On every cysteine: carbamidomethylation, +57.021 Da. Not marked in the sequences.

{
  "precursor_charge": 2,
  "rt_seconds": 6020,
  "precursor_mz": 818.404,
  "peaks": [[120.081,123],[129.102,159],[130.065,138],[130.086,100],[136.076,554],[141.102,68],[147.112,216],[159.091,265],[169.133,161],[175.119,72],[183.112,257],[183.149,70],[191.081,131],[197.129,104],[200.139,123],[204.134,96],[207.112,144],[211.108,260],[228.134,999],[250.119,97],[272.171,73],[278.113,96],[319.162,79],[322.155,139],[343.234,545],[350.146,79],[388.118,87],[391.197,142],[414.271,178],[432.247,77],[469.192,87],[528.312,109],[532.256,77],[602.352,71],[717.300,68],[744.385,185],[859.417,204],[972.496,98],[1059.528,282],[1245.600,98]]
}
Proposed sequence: LNYWSLDSENAPVK
How sure: firm, 99%
Modified residues: none; Molecular formula: C74H110N18O24; Backbone bonds with an ion: 10 of 13; Protein: Protein FdhE homolog (fdhE, B4F0S1); Protein positions: 237-250; Protein's organism: Proteus mirabilis; Observed mass: 1634.793 Da; Stretches of unproven order: L1-N2, S8-E9, P12-V13
Fragment ions: 129.102 y1-H2O, 130.086 y1-NH3, 136.076 immonium Y, 147.112 y1, 159.091 immonium W, 169.133 internal-PV-CO, 197.129 internal-PV, 200.139 a2, 211.108 b2-NH3, 228.134 b2, 250.119 internal-NY-CO, 278.113 internal-NY, 343.234 y3, 391.197 b3, 414.271 y4, 528.312 y5, 744.385 y7, 859.417 y8, 972.496 y9, 1059.528 y10, 1245.600 y11

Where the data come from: The study covers Candida albicans and Proteus mirabilis HI4320. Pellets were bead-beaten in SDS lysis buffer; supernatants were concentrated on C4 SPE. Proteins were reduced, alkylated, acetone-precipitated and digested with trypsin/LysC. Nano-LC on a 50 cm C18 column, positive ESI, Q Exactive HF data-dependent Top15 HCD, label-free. The sample: strain: HI4320; medium: KBM cell culture medium; treatment: none (unconditioned medium); time: 5 h. Digestion of the proteins employed trypsin. The spectra were recorded on Q Exactive HF.